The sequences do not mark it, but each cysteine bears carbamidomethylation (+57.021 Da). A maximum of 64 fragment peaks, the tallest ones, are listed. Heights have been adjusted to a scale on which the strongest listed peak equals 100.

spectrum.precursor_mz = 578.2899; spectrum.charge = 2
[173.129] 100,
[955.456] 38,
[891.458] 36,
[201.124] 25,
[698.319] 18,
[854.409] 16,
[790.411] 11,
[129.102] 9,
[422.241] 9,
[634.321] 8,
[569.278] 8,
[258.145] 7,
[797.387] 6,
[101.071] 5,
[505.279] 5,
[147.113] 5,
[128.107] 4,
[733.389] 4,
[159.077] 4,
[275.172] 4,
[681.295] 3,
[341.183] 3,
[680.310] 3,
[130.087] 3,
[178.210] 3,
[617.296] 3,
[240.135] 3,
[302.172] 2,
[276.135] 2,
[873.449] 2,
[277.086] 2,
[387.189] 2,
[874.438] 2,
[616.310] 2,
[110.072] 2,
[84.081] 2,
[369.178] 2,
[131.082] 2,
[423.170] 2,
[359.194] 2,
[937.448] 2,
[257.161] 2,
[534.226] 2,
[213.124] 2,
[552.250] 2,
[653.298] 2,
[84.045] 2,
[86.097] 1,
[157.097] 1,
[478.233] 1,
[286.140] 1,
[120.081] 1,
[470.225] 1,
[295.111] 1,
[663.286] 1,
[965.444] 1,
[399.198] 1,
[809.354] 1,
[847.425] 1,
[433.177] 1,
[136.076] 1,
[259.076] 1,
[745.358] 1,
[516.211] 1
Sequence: TVTGVEM[Oxidation]FQK
Probability correct: 99%
Alternatives: none found
Mass error: +0.9 ppm; Bond coverage: 8 of 9; Order not shown by the fragments: T1-V2
Marked peaks: immonium E-H2O (84.05), immonium K-NH3 (84.08), immonium Q (101.07), immonium F (120.08), y1-H2O (129.10), y1-NH3 (130.09), TG-CO internal (131.08), y1 (147.11), GV internal (157.10), TG internal (159.08), a2 (173.13), b2 (201.12), y2-H2O (257.16), y2-NH3 (258.15), EM[Oxidation]-H2O internal (259.08), y2 (275.17), FQ internal (276.14), EM[Oxidation] internal (277.09), GVE internal (286.14), M[Oxidation]F internal (295.11), b3 (302.17), b4-H2O (341.18), b4 (359.19), TGVE internal (387.19), y6++ (399.20), y3 (422.24), M[Oxidation]FQ internal (423.17), GVEM[Oxidation] internal (433.18), y8++ (478.23), y4-CH4SO (505.28), y4-NH3 (552.25), y4 (569.28), y5-CH4SO (634.32), y5-H2O (680.31), y5-NH3 (681.30), y5 (698.32), y6-CH4SO (733.39), y7-CH4SO (790.41), y6 (797.39), y7 (854.41), y8-CH4SO (891.46), y8-H2O (937.45), y8 (955.46)

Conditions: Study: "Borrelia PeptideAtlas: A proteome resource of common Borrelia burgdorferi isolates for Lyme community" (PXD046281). Sample from Borreliella burgdorferi. Sample conditions: run type: fraction series; strain: B31-5A4; extract: total proteome, high pH reversed-phase fractionation; fraction: fraction 1.